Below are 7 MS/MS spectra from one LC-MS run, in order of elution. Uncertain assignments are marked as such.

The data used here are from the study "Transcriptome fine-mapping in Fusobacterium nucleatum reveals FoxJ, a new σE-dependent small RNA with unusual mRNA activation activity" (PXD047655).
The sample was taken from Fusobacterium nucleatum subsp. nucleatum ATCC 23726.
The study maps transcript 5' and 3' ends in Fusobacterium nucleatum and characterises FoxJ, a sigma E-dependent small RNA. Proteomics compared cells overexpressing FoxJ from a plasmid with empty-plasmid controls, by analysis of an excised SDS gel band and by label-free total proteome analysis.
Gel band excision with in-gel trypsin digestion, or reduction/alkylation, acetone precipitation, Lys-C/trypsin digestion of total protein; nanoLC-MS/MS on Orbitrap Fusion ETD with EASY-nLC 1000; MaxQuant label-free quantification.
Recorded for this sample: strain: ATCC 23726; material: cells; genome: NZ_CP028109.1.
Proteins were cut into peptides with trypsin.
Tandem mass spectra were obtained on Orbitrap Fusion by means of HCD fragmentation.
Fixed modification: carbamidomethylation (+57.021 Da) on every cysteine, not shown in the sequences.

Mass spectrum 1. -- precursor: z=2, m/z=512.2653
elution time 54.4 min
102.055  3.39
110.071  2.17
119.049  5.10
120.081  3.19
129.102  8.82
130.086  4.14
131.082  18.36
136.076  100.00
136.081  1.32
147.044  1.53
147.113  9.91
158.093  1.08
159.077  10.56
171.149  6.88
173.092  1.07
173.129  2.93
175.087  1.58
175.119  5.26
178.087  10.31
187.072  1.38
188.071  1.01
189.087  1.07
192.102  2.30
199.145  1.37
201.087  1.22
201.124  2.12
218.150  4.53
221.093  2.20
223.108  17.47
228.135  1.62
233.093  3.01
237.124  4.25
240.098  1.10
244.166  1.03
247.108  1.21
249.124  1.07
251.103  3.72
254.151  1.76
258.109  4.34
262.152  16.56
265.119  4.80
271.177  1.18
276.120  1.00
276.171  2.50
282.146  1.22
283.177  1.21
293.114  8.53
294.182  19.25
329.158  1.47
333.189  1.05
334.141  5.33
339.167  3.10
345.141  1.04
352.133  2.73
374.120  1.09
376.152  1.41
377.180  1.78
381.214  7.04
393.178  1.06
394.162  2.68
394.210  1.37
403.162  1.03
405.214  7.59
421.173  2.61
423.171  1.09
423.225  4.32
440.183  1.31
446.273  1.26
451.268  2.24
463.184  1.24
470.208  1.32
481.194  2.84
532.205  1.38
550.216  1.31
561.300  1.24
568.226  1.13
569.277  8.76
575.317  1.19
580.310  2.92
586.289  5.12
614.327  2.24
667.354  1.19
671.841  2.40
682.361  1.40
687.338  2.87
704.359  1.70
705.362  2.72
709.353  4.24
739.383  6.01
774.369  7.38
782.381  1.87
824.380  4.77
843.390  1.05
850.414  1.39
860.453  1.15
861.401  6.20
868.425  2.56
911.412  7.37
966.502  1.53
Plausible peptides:
#1 YGVEEIGTR (high, 90%)
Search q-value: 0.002
Organism: Fusobacterium nucleatum
Neutral mass: 1022.516 Da
Order not fixed by the main ion series: G7-T8
Peak labels: 175.12 y_1 | 333.19 y_3 | 446.27 y_4 | 575.32 y_5 | 704.36 y_6 | 860.45 y_8 | 221.09 b_2 | 158.09 y_1-17 | 687.34 y_6-17 | 102.06 imm(E) | 136.08 imm(Y)

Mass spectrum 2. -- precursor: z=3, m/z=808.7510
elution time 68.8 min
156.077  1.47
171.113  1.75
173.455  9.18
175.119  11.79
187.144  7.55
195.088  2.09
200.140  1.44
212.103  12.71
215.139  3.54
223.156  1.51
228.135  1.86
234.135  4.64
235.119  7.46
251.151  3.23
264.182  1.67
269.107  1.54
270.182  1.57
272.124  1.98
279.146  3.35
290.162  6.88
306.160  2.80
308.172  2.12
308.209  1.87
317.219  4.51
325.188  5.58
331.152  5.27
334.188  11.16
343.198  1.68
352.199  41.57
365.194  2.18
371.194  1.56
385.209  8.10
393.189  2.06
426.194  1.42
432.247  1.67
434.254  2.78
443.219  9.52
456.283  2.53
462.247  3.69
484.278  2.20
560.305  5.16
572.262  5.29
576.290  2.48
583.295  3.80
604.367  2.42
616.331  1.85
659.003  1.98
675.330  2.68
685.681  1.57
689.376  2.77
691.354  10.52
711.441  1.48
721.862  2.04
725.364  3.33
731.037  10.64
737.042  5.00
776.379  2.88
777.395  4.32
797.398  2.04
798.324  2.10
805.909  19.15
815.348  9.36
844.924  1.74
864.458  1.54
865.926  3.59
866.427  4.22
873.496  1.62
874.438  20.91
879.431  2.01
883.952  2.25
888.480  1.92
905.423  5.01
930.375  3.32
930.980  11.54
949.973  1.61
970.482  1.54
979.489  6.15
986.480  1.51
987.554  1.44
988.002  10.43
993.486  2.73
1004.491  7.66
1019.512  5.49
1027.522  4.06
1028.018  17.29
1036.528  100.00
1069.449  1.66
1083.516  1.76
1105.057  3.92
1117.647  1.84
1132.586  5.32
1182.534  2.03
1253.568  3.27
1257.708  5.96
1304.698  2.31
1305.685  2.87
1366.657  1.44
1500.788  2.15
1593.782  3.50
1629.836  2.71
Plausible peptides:
#1 TLHPNIHGGILALRDNEEHMR picked at isotope +1 (very high, 99%)
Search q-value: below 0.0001
Organism: Fusobacterium nucleatum
Neutral mass: 2423.231 Da (M+1 peak)
Order not fixed by the main ion series: T1-L2, G9-R14, N16-E17
Peak labels: 175.12 y_1 | 306.16 y_2 | 443.22 y_3 | 572.26 y_4 | 815.35 y_6 | 930.38 y_7 | 777.40 y_13^2 | 805.91 y_14^2 | 874.44 y_15^2 | 930.98 y_16^2 | 988.00 y_17^2 | 1036.53 y_18^2 | 691.35 y_18^3 | 1105.06 y_19^2 | 737.04 y_19^3 | 215.14 b_2 | 352.20 b_3 | 426.19 y_3-17 | 798.32 y_6-17 | 1069.45 y_8-17 | 1182.53 y_9-17 | 1253.57 y_10-17 | 1366.66 y_11-17 | 1593.78 y_14-17 | 797.40 y_14-17^2 | 865.93 y_15-17^2 | 979.49 y_17-17^2 | 1027.52 y_18-18^2 | 1028.02 y_18-17^2 | 334.19 b_3-18 | 187.14 a_2 | 171.11 internal GI | 195.09 internal HG | 200.14 internal NI-28 | 212.10 internal PN | 223.16 internal LH-28 | 228.14 internal NI | 235.12 internal HP | 251.15 internal LH | 269.11 internal HM | 308.17 internal IHG | 325.19 internal PNI | 365.19 internal NIH | 462.25 internal LHPN | 576.29 internal PNIHGG | 866.43 y_15-17^2 13C

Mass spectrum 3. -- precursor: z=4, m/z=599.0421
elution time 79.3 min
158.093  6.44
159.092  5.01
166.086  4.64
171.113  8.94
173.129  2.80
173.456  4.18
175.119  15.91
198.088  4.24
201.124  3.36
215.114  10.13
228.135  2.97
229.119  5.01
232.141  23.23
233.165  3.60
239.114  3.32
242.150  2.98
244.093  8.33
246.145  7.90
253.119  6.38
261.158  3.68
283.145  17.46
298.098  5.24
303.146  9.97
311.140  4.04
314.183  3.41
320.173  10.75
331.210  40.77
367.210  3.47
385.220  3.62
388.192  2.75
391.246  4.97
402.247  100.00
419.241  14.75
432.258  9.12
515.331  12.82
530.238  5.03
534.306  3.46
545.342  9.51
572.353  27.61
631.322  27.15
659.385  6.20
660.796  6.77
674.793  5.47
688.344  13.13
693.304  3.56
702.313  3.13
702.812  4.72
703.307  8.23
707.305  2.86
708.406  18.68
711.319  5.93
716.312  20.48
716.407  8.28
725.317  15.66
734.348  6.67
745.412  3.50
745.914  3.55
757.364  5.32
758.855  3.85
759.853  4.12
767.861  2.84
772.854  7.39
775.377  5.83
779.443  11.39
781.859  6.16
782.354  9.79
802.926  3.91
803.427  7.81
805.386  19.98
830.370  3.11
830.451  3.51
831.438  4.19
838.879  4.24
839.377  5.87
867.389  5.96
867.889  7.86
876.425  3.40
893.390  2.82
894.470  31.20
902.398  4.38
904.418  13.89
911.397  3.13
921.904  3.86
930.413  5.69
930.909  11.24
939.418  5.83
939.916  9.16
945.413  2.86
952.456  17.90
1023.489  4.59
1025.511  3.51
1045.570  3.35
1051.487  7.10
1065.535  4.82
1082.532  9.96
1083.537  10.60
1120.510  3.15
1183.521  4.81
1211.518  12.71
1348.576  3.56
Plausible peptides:
#1 YRVPN[+0.9840]GSEFCHTLNGSGLAVGR picked at isotope +1 (high, 90%)
Organism: Fusobacterium nucleatum
Neutral mass: 2392.139 Da (M+1 peak)
Order not fixed by the main ion series: Y1-R2, P4-N5
Peak labels: 175.12 y_1 | 232.14 y_2 | 331.21 y_3 | 402.25 y_4 | 515.33 y_5 | 572.35 y_6 | 659.39 y_7 | 716.41 y_8 | 830.45 y_9 | 320.17 b_2 | 419.24 b_3 | 631.32 b_5 | 688.34 b_6 | 775.38 b_7 | 388.19 b_7^2 | 904.42 b_8 | 1051.49 b_9 | 1211.52 b_10 | 1348.58 b_11 | 674.79 b_11^2 | 725.32 b_12^2 | 781.86 b_13^2 | 838.88 b_14^2 | 867.39 b_15^2 | 939.42 b_17^2 | 158.09 y_1-17 | 215.11 y_2-17 | 314.18 y_3-17 | 385.22 y_4-17 | 303.15 b_2-17 | 757.36 b_7-18 | 716.31 b_12-18^2 | 772.85 b_13-18^2 | 830.37 b_14-17^2 | 902.40 b_16-17^2 | 930.41 b_17-18^2 | 930.91 b_17-17^2 | 391.25 a_3 | 876.43 a_8 | 1023.49 a_9 | 1183.52 a_10 | 171.11 internal GL | 228.14 internal LN | 239.11 internal HT | 242.15 internal GLA | 298.10 internal CH | 782.35 b_13^2 13C | 839.38 b_14^2 13C | 867.89 b_15^2 13C | 939.92 b_17^2 13C

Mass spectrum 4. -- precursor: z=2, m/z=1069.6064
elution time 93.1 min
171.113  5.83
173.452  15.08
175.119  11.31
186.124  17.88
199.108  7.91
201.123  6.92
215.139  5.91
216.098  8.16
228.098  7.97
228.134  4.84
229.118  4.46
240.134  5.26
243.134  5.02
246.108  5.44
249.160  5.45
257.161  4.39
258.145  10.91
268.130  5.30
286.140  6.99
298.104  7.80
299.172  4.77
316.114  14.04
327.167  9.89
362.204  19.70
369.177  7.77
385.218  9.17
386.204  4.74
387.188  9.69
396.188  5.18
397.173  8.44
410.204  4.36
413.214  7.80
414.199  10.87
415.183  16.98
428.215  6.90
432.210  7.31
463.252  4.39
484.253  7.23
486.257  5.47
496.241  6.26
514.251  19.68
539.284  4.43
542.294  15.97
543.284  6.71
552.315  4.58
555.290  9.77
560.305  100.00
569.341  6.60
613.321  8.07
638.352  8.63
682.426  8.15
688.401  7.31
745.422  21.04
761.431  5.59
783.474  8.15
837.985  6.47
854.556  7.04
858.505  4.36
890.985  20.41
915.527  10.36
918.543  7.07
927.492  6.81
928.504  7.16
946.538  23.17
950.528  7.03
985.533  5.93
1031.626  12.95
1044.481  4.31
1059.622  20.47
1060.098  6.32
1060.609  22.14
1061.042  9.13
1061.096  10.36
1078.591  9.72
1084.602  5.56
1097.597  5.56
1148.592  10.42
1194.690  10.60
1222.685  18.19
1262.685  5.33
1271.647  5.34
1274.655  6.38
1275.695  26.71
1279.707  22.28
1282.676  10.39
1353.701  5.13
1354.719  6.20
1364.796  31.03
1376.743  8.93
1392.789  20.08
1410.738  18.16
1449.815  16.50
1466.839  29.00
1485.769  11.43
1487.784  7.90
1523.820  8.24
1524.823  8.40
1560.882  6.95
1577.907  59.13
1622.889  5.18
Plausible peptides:
#1 RVEIALTYIYGIGKPTSQK picked at isotope +1 (very high, 99%)
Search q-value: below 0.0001
Organism: Fusobacterium nucleatum
Neutral mass: 2137.198 Da (M+1 peak)
Order not fixed by the main ion series: R1-E3, I4-A5, S17-K19
Peak labels: 362.20 y_3 | 463.25 y_4 | 560.31 y_5 | 688.40 y_6 | 745.42 y_7 | 858.51 y_8 | 915.53 y_9 | 1078.59 y_10 | 385.22 b_3 | 569.34 b_5 | 682.43 b_6 | 783.47 b_7 | 946.54 b_8 | 1059.62 b_9 | 1222.69 b_10 | 1279.71 b_11 | 1392.79 b_12 | 1449.82 b_13 | 1577.91 b_14 | 837.99 b_15^2 | 257.16 y_2-18 | 258.15 y_2-17 | 542.29 y_5-18 | 543.28 y_5-17 | 1622.89 y_15-17 | 552.32 b_5-17 | 1262.69 b_11-17 | 1560.88 b_14-17 | 918.54 a_8 | 1031.63 a_9 | 1194.69 a_10 | 1364.80 a_12 | 1060.10 prec-18^2 | 171.11 internal GI | 186.12 internal GK | 199.11 internal PT | 201.12 internal VE-28 | 215.14 internal LT | 216.10 internal SQ | 228.13 internal GIG | 229.12 internal VE | 243.13 internal EI | 268.13 internal PTS-18 | 286.14 internal PTS | 414.20 internal PTSQ | 1060.61 prec-18^2 13C

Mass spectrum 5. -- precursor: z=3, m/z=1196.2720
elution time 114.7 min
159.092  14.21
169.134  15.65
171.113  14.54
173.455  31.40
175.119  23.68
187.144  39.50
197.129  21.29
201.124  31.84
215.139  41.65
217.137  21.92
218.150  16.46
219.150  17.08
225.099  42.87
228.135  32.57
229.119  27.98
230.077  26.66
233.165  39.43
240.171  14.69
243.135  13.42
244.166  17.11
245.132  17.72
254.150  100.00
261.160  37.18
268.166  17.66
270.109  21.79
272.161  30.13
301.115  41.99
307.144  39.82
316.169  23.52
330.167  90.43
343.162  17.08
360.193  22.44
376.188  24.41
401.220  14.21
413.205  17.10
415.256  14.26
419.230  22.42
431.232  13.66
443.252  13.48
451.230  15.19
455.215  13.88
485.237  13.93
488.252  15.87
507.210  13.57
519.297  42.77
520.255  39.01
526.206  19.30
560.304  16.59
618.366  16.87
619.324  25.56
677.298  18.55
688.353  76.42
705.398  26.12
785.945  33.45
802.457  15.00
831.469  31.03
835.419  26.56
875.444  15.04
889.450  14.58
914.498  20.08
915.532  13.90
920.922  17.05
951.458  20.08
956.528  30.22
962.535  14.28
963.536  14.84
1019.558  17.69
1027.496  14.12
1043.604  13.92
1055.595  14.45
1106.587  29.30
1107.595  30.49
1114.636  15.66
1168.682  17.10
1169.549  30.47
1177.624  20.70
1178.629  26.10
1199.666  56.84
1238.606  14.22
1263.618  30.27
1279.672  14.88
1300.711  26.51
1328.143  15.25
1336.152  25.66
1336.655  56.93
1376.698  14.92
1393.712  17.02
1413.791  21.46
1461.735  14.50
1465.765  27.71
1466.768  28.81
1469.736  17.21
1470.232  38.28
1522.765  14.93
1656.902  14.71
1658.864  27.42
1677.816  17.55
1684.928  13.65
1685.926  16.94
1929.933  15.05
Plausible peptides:
#1 GTLFLDPGIPVYEGMIVGEHNRENDLVVNVCK picked at isotope +2 (moderate, 65%)
#2 GTLFLDPGIPVYEGMIVGEHN[+0.9840]RENDLVVNVCK picked at isotope +1 (very low, 15%)
#3 GTLFLDPGIPVYEGMIVGEHNREN[+0.9840]DLVVNVCK picked at isotope +1 (very low, 10%)
Organism: Fusobacterium nucleatum
Neutral mass: 3585.794 Da (M+2 peak)
Peak labels (first sequence): 307.14 y_2 | 520.26 y_4 | 619.32 y_5 | 831.47 y_7 | 1336.15 y_23^2 | 1469.74 y_26^2 | 272.16 b_3 | 419.23 b_4 | 914.50 b_9 | 254.15 b_3-18 | 401.22 b_4-18 | 244.17 a_3 | 1336.66 y_23^2 13C | 1470.23 y_26^2 13C

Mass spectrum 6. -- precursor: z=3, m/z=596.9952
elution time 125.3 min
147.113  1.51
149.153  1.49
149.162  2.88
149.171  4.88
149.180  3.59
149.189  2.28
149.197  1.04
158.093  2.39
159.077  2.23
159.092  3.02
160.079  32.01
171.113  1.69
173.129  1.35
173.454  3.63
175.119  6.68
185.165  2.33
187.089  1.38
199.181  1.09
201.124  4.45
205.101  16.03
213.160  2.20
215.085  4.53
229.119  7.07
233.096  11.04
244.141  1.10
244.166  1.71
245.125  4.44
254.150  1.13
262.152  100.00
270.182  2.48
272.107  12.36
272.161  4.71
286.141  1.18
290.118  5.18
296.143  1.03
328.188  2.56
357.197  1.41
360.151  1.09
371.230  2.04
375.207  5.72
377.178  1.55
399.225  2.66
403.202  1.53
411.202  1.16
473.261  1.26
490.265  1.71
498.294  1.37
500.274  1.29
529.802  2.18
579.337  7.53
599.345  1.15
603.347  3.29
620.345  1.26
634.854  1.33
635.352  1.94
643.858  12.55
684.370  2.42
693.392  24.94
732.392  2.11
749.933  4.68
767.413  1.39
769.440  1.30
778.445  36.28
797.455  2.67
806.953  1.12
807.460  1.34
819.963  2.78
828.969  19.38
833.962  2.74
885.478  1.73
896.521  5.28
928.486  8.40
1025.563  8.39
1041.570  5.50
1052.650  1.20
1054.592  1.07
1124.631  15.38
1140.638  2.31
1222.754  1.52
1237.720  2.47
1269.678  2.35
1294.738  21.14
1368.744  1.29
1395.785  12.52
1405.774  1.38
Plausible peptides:
#1 MTGIVEVIGREILDSR picked at isotope +1 (very high, 99%)
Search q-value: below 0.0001
Organism: Fusobacterium nucleatum
Neutral mass: 1787.964 Da (M+1 peak)
Order not fixed by the main ion series: G9-R10
Peak labels: 175.12 y_1 | 262.15 y_2 | 377.18 y_3 | 490.27 y_4 | 603.35 y_5 | 732.39 y_6 | 473.26 y_8^2 | 529.80 y_9^2 | 579.34 y_10^2 | 643.86 y_11^2 | 693.39 y_12^2 | 749.93 y_13^2 | 778.45 y_14^2 | 828.97 y_15^2 | 233.10 b_2 | 290.12 b_3 | 403.20 b_4 | 158.09 y_1-17 | 244.14 y_2-18 | 245.13 y_2-17 | 360.15 y_3-17 | 928.49 y_8-17 | 1041.57 y_9-17 | 1140.64 y_10-17 | 1269.68 y_11-17 | 634.85 y_11-18^2 | 1368.74 y_12-17 | 769.44 y_14-18^2 | 819.96 y_15-18^2 | 215.09 b_2-18 | 272.11 b_3-18 | 205.10 a_2 | 375.21 a_4 | 159.08 internal TG | 171.11 internal GI | 185.17 internal IV-28 | 201.12 internal VE-28 | 213.16 internal IV | 229.12 internal VE | 254.15 internal TGI-18 | 270.18 internal GIV | 272.16 internal TGI | 328.19 internal VEV | 371.23 internal TGIV | 399.23 internal GIVE | 635.35 y_11-18^2 13C

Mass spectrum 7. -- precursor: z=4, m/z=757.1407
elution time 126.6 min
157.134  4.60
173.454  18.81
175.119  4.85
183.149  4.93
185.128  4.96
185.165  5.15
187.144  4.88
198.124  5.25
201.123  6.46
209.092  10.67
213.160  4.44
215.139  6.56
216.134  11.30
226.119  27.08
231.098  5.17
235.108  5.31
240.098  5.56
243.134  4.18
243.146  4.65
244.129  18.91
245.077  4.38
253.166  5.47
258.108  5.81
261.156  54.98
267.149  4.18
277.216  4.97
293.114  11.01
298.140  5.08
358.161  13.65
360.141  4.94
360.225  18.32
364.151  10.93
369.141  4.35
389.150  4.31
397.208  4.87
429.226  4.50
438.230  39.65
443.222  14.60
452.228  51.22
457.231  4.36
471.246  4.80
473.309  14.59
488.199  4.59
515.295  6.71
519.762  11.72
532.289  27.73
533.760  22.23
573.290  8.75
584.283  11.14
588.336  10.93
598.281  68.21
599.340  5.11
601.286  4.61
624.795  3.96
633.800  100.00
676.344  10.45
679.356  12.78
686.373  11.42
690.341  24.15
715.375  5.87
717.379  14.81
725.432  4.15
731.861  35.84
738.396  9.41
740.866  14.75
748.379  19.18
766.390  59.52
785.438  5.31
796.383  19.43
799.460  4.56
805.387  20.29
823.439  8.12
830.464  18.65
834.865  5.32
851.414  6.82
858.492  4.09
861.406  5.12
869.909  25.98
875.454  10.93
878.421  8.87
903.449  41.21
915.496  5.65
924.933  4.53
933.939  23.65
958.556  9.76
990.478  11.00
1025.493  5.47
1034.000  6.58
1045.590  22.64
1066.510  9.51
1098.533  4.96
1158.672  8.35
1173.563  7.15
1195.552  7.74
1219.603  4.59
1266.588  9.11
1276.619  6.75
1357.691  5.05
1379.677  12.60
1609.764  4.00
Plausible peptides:
#1 LRFDFSHYEALTEEQLSKIEDIVNK picked at isotope +1 (very high, 99%)
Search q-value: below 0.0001
Organism: Fusobacterium nucleatum
Neutral mass: 3024.534 Da (M+1 peak)
Order not fixed by the main ion series: L1-D4, N24-K25
Peak labels: 261.16 y_2 | 360.23 y_3 | 473.31 y_4 | 588.34 y_5 | 717.38 y_6 | 830.46 y_7 | 958.56 y_8 | 1045.59 y_9 | 1158.67 y_10 | 823.44 y_14^2 | 915.50 y_16^2 | 532.29 b_4 | 679.36 b_5 | 766.39 b_6 | 903.45 b_7 | 452.23 b_7^2 | 1066.51 b_8 | 533.76 b_8^2 | 1195.55 b_9 | 598.28 b_9^2 | 1266.59 b_10 | 633.80 b_10^2 | 1379.68 b_11 | 690.34 b_11^2 | 740.87 b_12^2 | 1609.76 b_13 | 805.39 b_13^2 | 869.91 b_14^2 | 933.94 b_15^2 | 990.48 b_16^2 | 1034.00 b_17^2 | 1276.62 b_21^2 | 851.41 b_21^3 | 243.15 y_2-18 | 244.13 y_2-17 | 253.17 b_2-17 | 748.38 b_6-18 | 443.22 b_7-18^2 | 624.80 b_10-18^2 | 731.86 b_12-18^2 | 796.38 b_13-18^2 | 924.93 b_15-18^2 | 738.40 a_6 | 875.45 a_7 | 157.13 internal AL-28 | 185.13 internal AL | 185.17 internal IV-28 | 187.14 internal LT-28 | 198.12 internal SK-18 | 201.12 internal LS | 213.16 internal IV | 215.14 internal LT | 216.13 internal SK | 231.10 internal TE | 235.11 internal FS | 240.10 internal EQ-18 | 243.13 internal IE | 245.08 internal ED | 258.11 internal EQ | 293.11 internal YE | 358.16 internal IED | 360.14 internal TEE | 364.15 internal YEA | 457.23 internal EDIV | 471.25 internal IEDI | 488.20 internal TEEQ